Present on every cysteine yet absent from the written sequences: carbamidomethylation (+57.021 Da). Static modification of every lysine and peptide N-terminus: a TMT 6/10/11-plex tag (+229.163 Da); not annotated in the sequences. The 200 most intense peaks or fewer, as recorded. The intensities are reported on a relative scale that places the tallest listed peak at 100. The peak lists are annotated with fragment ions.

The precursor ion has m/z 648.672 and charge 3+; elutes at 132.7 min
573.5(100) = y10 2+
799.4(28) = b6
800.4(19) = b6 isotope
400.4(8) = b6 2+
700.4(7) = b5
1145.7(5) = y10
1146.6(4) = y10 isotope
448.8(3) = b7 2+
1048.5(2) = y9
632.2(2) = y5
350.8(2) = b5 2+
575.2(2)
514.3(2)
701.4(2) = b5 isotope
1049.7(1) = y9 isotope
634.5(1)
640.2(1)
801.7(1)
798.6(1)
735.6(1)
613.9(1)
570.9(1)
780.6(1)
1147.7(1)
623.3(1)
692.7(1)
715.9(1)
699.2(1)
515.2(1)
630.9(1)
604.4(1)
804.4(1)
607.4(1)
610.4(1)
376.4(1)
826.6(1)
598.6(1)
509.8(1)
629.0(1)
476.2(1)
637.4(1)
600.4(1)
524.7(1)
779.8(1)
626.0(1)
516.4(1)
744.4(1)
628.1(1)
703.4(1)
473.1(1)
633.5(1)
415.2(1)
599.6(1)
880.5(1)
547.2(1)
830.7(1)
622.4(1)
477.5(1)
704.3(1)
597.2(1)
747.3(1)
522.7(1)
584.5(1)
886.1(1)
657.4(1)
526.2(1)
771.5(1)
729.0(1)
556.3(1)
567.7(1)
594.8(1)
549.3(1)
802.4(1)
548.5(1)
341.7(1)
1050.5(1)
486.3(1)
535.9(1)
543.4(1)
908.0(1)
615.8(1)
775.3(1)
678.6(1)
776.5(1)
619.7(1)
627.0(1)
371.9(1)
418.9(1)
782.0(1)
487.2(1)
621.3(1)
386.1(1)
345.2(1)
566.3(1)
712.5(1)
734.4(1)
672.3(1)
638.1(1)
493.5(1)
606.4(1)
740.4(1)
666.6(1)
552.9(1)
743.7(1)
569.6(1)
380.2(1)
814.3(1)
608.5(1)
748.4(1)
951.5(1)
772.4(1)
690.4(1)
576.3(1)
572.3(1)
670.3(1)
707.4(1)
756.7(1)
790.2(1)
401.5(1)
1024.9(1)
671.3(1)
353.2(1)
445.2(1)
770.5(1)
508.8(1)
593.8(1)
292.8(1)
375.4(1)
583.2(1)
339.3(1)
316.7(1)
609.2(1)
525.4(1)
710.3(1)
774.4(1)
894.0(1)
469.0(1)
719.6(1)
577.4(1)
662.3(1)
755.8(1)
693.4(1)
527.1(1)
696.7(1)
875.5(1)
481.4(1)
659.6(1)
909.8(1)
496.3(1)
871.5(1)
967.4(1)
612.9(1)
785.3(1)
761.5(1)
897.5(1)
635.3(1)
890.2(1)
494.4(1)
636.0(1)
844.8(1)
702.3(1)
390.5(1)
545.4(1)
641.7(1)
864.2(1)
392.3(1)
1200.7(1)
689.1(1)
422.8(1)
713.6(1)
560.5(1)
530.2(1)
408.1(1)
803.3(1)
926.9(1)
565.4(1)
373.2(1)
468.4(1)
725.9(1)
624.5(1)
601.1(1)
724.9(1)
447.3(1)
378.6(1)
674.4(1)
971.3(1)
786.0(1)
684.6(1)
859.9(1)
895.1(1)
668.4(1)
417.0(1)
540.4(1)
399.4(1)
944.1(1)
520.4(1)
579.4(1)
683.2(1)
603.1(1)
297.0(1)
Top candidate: AGGVWVPPGFDPCSLR
Estimated probability: 0.90
Alternatives: none found
Modified residues: only the fixed ones; Molecular formula: C86[13C]4H135N22[15N]O23S; Monoisotopic mass: 1942.9926 Da; Bonds covered: 4 of 15; From protein: Uncharacterized protein (PAPYR_6590, A0ABQ8UEW2); Position in protein: 253-268; Protein's organism: Paratrimastix pyriformis; Residues whose order the peaks leave open: A1-W5, P8-D11, P12-R16

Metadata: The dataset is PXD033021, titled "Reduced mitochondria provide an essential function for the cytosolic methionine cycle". The sample comes from Paratrimastix pyriformis. Proteins were digested with trypsin. Acquired on Orbitrap Fusion with CID. Fragment tolerance: 0.5 m/z.